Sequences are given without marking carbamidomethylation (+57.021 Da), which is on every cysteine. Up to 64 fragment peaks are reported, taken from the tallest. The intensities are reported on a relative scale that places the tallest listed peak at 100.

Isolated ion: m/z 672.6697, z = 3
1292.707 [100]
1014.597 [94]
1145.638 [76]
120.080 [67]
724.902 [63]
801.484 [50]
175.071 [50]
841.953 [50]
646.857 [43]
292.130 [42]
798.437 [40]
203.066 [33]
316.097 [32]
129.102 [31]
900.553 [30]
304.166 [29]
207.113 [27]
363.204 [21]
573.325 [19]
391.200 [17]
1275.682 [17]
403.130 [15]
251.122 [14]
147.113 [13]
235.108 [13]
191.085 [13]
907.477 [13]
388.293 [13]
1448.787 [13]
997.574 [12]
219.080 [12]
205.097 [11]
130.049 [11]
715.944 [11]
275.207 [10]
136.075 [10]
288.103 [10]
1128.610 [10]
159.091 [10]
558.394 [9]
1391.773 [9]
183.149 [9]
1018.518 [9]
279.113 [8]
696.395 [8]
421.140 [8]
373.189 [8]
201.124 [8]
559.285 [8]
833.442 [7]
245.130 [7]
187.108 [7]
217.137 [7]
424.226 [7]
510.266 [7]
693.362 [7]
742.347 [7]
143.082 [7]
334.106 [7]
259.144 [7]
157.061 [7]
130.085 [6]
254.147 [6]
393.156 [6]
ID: DSMSFGVFMNVENGLLKK, 99%
Elemental formula: C89H142N22O27S2
Share of listed intensity explained: 84%
Cleavages seen: 14 of 17
Organism: Toxoplasma gondii
Neutral mass: 2014.987 Da
Residues the ladder does not order: D1-S2, E12-N13, G14-L15
Annotation:
1292.707 [100] = y11
1014.597 [94] = y9
1145.638 [76] = y10
120.080 [67] = F immonium
724.902 [63] = y13^2
801.484 [50] = y7
175.071 [50] = a2
841.953 [50] = y15^2
646.857 [43] = y11^2
292.130 [42] = int SFG
798.437 [40] = y14^2
203.066 [33] = b2
316.097 [32] = b3-18
129.102 [31] = y1-18
900.553 [30] = y8
304.166 [29] = int FGV
207.113 [27] = int SF-28
363.204 [21] = ?
573.325 [19] = y10^2
391.200 [17] = int SFGV
1275.682 [17] = y11-17
403.130 [15] = b4-18
251.122 [14] = ?
147.113 [13] = y1
235.108 [13] = int SF
191.085 [13] = int SM-28
907.477 [13] = y16^2
388.293 [13] = y3
1448.787 [13] = y13
997.574 [12] = y9-17
219.080 [12] = int SM
205.097 [11] = int FG
130.049 [11] = ?
715.944 [11] = ?
275.207 [10] = y2
136.075 [10] = ?
288.103 [10] = ?
1128.610 [10] = y10-17
159.091 [10] = ?
558.394 [9] = y5
1391.773 [9] = y12
183.149 [9] = ?
1018.518 [9] = ?
279.113 [8] = ?
696.395 [8] = y12^2
421.140 [8] = b4
373.189 [8] = ?
201.124 [8] = ?
559.285 [8] = ?
833.442 [7] = y15-17^2
245.130 [7] = ?
187.108 [7] = ?
217.137 [7] = ?
424.226 [7] = ?
510.266 [7] = ?
693.362 [7] = ?
742.347 [7] = ?
143.082 [7] = ?
334.106 [7] = b3
259.144 [7] = ?
157.061 [7] = ?
130.085 [6] = y1-17
254.147 [6] = ?
393.156 [6] = ?

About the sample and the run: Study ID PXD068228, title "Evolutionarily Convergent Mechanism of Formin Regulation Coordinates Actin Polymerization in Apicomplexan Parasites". Species of origin: Toxoplasma gondii ME49. Sample details: strain: ME49; extract: in-gel tryptic digest. Protein cleavage by trypsin. Data were collected on Orbitrap Eclipse.